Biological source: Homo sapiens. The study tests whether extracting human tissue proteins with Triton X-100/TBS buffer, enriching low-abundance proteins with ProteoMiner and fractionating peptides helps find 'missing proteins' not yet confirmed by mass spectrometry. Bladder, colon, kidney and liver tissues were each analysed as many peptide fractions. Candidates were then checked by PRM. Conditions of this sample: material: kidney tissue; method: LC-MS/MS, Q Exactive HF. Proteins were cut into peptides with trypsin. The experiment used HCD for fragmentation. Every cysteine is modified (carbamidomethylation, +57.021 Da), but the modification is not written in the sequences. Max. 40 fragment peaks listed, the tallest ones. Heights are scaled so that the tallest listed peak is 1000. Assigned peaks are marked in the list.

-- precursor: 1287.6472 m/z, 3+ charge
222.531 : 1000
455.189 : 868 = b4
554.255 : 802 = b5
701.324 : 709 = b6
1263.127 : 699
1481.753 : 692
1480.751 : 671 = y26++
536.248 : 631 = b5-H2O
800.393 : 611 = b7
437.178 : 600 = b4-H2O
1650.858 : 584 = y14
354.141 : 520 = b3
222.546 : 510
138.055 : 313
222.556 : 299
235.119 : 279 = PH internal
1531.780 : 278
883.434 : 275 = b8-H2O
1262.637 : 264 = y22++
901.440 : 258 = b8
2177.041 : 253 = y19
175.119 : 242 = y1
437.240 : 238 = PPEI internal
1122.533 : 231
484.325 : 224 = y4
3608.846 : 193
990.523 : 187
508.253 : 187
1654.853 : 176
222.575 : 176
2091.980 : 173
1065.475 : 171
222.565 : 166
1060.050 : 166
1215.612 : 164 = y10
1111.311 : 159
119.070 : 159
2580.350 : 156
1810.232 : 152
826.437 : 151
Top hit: SEHTVFVTPPEIPHLPNGEEPPLQYSYNGFPVLR (fairly confident)
Modifications: none | Mass error: -0.3 ppm | Cleavages seen: 12 of 33 | Protein's organism: Homo sapiens | Neutral mass: 3859.920 Da